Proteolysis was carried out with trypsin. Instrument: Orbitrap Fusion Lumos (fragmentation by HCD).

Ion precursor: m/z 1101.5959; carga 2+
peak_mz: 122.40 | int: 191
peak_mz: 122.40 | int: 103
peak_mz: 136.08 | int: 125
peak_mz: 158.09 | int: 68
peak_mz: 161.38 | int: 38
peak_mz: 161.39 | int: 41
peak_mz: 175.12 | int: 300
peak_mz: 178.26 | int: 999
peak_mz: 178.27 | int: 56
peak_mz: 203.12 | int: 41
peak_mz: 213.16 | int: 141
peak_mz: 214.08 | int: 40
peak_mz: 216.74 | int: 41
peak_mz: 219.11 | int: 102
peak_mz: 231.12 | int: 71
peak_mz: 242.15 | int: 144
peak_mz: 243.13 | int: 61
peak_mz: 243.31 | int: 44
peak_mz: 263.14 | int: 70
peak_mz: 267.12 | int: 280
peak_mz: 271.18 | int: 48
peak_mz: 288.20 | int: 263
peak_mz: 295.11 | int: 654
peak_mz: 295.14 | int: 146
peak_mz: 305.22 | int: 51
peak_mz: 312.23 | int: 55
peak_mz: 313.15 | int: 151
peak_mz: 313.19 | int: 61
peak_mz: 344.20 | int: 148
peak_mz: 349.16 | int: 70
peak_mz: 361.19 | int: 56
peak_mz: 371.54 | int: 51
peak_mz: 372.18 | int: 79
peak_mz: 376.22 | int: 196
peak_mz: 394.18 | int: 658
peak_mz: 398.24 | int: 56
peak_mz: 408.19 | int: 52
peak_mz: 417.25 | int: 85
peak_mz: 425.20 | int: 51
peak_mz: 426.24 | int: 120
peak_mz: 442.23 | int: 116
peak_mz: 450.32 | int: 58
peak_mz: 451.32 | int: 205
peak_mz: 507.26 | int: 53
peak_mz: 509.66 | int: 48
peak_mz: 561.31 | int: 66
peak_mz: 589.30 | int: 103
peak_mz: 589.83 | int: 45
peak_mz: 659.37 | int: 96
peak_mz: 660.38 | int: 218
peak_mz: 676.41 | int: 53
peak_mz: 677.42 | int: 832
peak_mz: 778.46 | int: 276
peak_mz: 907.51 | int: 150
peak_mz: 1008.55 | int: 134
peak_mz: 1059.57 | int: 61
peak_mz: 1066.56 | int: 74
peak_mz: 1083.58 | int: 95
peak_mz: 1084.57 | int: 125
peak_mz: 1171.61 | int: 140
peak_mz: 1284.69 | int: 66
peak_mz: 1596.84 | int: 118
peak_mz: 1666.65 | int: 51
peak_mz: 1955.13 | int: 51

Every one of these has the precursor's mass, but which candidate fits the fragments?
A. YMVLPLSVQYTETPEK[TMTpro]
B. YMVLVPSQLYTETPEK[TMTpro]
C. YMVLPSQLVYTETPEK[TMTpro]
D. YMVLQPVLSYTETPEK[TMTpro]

YMVLVPSQLYTETPEK[TMTpro], labeled B.

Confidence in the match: 90%
What each peak is:
mz,ion
136.08,imm(Y)
203.12,int MV-28
213.16,int VL
231.12,int MV
242.15,int QL
267.12,a(2)
295.11,b(2)
295.14,int PSQ-18
305.22,whole tag
312.23,int VLV
313.15,int PSQ
344.20,int MVL
394.18,b(3)
426.24,int PSQL
451.32,y(1)
507.26,b(4)
589.30,int PSQLY
677.42,y(3)
778.46,y(4)
907.51,y(5)
1008.55,y(6)
1171.61,y(7)
1284.69,y(8)
1596.84,y(11)